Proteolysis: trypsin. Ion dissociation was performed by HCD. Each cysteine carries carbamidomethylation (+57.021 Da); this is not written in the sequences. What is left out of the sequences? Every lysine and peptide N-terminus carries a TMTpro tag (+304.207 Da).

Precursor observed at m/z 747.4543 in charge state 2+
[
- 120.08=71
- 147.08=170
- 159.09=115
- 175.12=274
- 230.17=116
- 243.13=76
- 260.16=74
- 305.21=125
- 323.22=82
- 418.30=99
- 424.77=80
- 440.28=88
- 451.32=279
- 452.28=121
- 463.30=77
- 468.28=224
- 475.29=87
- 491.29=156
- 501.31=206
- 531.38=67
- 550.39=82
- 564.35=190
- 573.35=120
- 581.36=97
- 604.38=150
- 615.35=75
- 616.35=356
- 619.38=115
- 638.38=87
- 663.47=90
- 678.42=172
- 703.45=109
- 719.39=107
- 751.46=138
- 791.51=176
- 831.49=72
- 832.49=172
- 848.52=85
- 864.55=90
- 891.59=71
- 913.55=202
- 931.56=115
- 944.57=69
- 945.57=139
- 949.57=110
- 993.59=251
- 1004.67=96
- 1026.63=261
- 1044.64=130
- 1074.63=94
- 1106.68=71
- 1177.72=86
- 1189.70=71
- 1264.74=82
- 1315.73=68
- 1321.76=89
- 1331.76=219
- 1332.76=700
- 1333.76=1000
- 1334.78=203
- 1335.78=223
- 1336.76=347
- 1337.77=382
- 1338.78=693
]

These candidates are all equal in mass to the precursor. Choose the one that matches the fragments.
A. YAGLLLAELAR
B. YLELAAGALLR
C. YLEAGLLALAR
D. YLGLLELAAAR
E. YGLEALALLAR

The answer is D. Number of matched b and y ions: 3 for A, 5 for B, 5 for C, 12 for D and 4 for E.

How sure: 0.99
Ions assigned:
y1 175.12
y5 501.31
y9 913.55
y10 1026.63
b1 468.28
b2 581.36
b3 638.38
b4 751.46
b5 864.55
b6 993.59
b7 1106.68
b8 1177.72
a1 440.28
whole tag 305.21